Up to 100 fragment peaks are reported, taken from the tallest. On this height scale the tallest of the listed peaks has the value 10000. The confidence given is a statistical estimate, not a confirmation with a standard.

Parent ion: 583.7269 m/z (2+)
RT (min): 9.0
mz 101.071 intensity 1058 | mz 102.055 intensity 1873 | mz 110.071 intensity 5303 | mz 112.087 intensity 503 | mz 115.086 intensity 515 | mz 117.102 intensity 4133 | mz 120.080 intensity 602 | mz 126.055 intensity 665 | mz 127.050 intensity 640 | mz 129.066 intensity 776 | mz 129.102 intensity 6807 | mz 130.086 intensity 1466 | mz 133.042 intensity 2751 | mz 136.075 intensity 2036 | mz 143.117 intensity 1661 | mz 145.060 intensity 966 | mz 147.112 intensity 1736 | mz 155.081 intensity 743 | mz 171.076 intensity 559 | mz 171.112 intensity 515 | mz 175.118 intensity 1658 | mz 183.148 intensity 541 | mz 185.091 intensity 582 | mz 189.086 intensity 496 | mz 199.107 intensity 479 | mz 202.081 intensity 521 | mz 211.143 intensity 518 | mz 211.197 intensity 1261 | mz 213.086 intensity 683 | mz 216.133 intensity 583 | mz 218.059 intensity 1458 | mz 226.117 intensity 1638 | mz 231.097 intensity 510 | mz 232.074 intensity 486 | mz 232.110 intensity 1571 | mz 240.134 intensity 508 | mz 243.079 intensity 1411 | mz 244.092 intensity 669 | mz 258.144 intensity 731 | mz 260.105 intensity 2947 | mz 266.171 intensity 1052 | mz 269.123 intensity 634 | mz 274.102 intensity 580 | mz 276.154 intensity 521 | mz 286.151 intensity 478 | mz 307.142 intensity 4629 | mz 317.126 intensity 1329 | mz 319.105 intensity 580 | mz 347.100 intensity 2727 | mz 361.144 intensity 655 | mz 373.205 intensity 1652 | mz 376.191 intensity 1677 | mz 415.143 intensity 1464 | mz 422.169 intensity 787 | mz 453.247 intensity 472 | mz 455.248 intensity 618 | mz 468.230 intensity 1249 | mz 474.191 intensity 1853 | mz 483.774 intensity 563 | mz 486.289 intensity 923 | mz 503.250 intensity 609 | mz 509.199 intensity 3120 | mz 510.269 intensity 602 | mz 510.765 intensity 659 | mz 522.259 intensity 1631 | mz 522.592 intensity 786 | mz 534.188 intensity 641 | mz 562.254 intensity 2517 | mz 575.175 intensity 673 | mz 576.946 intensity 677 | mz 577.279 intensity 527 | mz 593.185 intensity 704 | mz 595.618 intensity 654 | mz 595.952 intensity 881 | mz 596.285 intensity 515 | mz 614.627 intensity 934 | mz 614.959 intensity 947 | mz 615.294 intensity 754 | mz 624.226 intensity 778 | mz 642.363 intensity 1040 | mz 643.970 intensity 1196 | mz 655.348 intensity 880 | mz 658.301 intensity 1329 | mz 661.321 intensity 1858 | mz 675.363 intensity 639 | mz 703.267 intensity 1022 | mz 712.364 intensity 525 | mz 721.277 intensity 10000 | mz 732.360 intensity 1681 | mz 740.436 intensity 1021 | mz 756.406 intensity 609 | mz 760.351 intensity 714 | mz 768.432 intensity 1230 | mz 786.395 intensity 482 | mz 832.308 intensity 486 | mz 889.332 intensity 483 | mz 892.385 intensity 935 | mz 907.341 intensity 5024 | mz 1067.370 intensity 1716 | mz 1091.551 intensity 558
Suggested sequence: VC[Carbamidomethyl]GEPDSDC[Carbamidomethyl]K
Confidence: 99%
Other possibilities: -
PTMs: carbamidomethylation on C2 and carbamidomethylation on C9; Molecular formula: C44H71N13O20S2; Precursor error: +1.1 ppm; Share of listed intensity explained: 42%; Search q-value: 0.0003; Protein: Metalloendopeptidase (LOC116290089, A0A6P8HBG8); Residues: 343-352; Residues whose order the peaks leave open: none
Assignments: {"y1": 147.112, "y2": 307.142, "y3": 422.169, "y4": 509.199, "y5": 624.226, "y6": 721.277, "y6^2+": 361.144, "y8": 907.341, "y9": 1067.370, "y9^2+": 534.188, "b2": 260.105, "b3": 317.126, "y1-18": 129.102, "y1-17": 130.086, "y6-18": 703.267, "y7-18": 832.308, "y8-18": 889.332, "a2": 232.110, "internal C[Carbamidomethyl]GE": 347.100, "internal PDSD": 415.143, "internal PDSDC[Carbamidomethyl]": 575.175, "imm E": 102.055, "imm C(cam)": 133.042}

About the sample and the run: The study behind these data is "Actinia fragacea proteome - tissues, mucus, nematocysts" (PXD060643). Sample source (organism): Actinia fragacea. Experimental condition: extract: SDT buffer protein extract, trypsin digest. Proteins were digested with trypsin. Instrument = Q Exactive HF.